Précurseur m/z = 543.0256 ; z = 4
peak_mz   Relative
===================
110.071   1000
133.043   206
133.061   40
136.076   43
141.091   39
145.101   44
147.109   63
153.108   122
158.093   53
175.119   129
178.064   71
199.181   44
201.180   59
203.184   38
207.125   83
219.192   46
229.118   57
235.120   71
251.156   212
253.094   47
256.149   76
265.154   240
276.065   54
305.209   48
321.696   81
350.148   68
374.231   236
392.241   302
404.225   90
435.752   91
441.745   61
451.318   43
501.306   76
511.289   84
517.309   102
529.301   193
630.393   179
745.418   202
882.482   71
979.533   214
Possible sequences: {"[+304.2054]-SHLLDC[+57.0215]C[+57.0215]PHDILAGTR": "99%"}
Mods: an iTRAQ 8-plex tag on the N-terminus, carbamidomethylation on C6 and carbamidomethylation on C7
Precursor error: -1.9 ppm
Explained intensity: 77%
Backbone bonds with an ion: 11 of 15
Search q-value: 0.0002
Precursor neutral mass: 2168.073 Da
Residues the ladder does not order: L4-D5, A13-T15
Fragment ions: Imm-H = 110.071 | b(1) = 392.241 | b(2)(2+) = 265.154 | y(9) = 979.533 | Imm-C(cam) = 133.043 | y(7) = 745.418 | b(2) = 529.301 | y(6) = 630.393 | y(1) = 175.119 | y(5) = 517.309 | b(5)(2+) = 435.752 | y(4) = 404.225 | b(2)-H2O = 511.289 | internal PH-CO = 207.125 | b(3)(2+) = 321.696 | a(2) = 501.306 | b(2)-H2O(2+) = 256.149 | y(8) = 882.482 | internal PH = 235.120 | internal PHD = 350.148 | y(8)(2+) = 441.745 | internal LD = 229.118 | internal DC[+57.0215] = 276.065 | y(1)-NH3 = 158.093 | internal HD = 253.094

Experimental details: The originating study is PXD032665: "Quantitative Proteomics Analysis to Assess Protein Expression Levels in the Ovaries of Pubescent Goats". The sample was prepared from Capra hircus. Enzyme used for proteolysis: trypsin. The peptides were measured on Q Exactive HF.